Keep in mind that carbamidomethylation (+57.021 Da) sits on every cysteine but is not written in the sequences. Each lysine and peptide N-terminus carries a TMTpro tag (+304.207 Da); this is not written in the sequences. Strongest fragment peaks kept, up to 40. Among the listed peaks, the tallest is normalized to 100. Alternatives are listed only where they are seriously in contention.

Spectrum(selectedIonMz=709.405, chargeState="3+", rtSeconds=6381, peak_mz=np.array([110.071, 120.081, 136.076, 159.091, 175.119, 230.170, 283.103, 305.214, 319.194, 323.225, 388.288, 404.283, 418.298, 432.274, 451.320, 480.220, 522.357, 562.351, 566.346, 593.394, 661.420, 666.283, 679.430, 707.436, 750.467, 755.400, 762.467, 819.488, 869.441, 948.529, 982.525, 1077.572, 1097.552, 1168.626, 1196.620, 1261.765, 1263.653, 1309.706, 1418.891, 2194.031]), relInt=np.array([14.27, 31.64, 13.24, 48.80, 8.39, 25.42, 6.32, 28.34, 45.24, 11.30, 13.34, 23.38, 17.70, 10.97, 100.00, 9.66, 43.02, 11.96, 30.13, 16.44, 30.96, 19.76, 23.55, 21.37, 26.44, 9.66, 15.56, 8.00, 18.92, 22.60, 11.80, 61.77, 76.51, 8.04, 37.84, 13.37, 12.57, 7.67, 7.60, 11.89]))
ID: LSGVTGEEWIALDK [99%]
Mods: only the fixed ones | Molecular formula: C84[13C]14H158N18[15N]4O29 | Calculated monoisotopic mass: 2125.1916 Da | Share of listed intensity explained: 47% | Bonds covered: 12 of 13 | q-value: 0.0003 | From protein: tRNA (guanosine(18)-2'-O)-methyltransferase TARBP1 (Tarbp1, E9Q368) | Protein positions: 1324-1337 | Neutral mass: 2125.193 Da | Order not shown by the fragments: S2-G3
Fragment assignments: 159.091: immonium W; 305.214: intact tag; 418.298: b1; 432.274: y5(2+); 451.320: y1; 562.351: b3; 566.346: y2; 661.420: b4; 679.430: y3; 750.467: y4; 762.467: b5; 819.488: b6; 948.529: b7; 1077.572: b8; 1263.653: b9

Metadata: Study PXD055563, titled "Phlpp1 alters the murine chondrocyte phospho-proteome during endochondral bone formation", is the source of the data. Sample species: Mus musculus. The sample: material: chondrocytes; extract: total protein (unenriched); fraction: 06. Proteolytic enzyme: trypsin. Spectra from Orbitrap Fusion Lumos.